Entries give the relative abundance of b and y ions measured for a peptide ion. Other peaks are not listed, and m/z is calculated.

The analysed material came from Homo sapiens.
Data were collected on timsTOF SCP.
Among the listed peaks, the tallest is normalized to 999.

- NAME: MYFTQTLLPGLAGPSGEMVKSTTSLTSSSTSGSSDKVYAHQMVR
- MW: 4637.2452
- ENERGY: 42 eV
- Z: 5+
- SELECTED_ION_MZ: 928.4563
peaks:
295.111:999 b_2, 442.180:419 b_3, 533.286:473 y_4, 543.227:580 b_4,
566.308:913 y_9^2+, 670.345:752 y_5, 739.364:677 y_13^2+, 741.382:666 y_6,
772.333:140 b_6, 782.880:719 y_14^2+, 833.404:634 y_15^2+, 876.920:451 y_16^2+,
885.417:311 b_7, 904.446:193 y_7, 920.436:698 y_17^2+, 998.502:516 b_8,
1165.058:730 y_22^2+, 1215.582:97 y_23^2+
//

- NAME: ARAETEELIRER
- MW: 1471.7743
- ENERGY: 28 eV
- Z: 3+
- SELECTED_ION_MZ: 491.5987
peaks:
214.616:313 b_4^2+, 228.146:163 b_2, 265.140:175 b_5^2+, 287.177:78 y_4^2+,
299.183:153 b_3, 304.162:344 y_2, 329.661:235 b_6^2+, 343.719:276 y_5^2+,
408.240:623 y_6^2+, 428.225:564 b_4, 450.725:75 b_8^2+, 460.263:229 y_3,
472.762:235 y_7^2+, 523.285:441 y_8^2+, 529.273:413 b_5, 573.347:106 y_4,
585.317:250 b_10^2+, 587.807:282 y_9^2+, 623.325:999 y_10^2+, 649.839:194 b_11^2+,
658.315:733 b_6, 686.431:282 y_5, 701.376:160 y_11^2+, 787.358:213 b_7,
815.473:188 y_6, 900.442:160 b_8, 1013.526:141 b_9, 1045.564:125 y_8
//

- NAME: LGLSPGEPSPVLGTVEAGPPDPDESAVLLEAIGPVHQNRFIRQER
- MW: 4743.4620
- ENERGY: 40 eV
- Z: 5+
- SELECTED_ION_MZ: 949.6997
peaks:
468.282:999 b_5, 838.430:207 b_9, 1034.552:584 b_11, 1281.699:415 y_22^2+,
1661.875:170 b_18
//

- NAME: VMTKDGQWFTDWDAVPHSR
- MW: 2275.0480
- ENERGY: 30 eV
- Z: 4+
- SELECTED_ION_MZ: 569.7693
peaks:
248.635:505 y_4^2+, 262.151:227 y_2, 399.210:139 y_3, 496.263:999 y_4,
541.754:391 y_9^2+, 575.286:124 b_5, 595.331:211 y_5, 632.307:252 b_6,
655.298:340 b_11^2+, 666.368:288 y_6, 758.852:175 y_12^2+, 760.366:247 b_7,
781.395:366 y_7, 946.445:247 b_8, 967.474:232 y_8
//

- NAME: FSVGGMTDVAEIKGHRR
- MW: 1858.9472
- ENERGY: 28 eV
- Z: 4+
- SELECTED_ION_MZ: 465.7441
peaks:
448.219:545 b_5, 448.265:309 y_7^2+, 483.783:999 y_8^2+, 525.300:400 y_4,
533.317:427 y_9^2+, 579.260:345 b_6, 590.831:754 y_10^2+, 641.355:699 y_11^2+,
653.395:109 y_5, 735.386:608 y_13^2+, 763.896:82 y_14^2+, 795.334:518 b_8
//